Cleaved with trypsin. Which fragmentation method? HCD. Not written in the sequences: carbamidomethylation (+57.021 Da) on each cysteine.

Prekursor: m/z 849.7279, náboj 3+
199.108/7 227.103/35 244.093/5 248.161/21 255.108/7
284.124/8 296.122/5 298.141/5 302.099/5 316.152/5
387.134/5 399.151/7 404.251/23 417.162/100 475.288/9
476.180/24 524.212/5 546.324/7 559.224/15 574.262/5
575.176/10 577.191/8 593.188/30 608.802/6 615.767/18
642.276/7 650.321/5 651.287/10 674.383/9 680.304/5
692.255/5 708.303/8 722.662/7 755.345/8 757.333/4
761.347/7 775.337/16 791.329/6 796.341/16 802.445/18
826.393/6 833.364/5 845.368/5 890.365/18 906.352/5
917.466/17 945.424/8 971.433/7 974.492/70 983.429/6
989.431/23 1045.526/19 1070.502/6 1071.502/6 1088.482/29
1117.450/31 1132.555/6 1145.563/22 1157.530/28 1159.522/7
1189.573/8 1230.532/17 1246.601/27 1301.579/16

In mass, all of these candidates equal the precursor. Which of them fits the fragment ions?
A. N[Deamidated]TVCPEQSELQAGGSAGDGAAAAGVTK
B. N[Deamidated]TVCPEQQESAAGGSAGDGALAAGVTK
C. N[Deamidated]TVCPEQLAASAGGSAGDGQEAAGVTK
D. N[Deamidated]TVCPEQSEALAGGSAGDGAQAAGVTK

It is D, N[Deamidated]TVCPEQSEALAGGSAGDGAQAAGVTK. b and y ions that find a matching peak: 9 for A, 6 for B, 6 for C and 17 for D.

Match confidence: 99%
Interpreted peaks: y11 974.492 | int(PE) 227.103 | b10 1117.450 | y25-NH3 2+ 1157.530 | y15 1246.601 | b4 476.180 | y4 404.251 | y2 248.161 | y12 1045.526 | y9 802.445 | y10 917.466 | b11 1230.532 | b12 1301.579 | y5 475.288 | y7 674.383 | y14 1189.573 | int(PEQSEA) 642.276 | int(PE-CO) 199.108 | y6 546.324 | y13 1132.555 | b3 316.152 | int(AGD) 244.093 | int(CPE) 387.134 | y16-H2O 2+ 650.321 | b3-H2O 298.141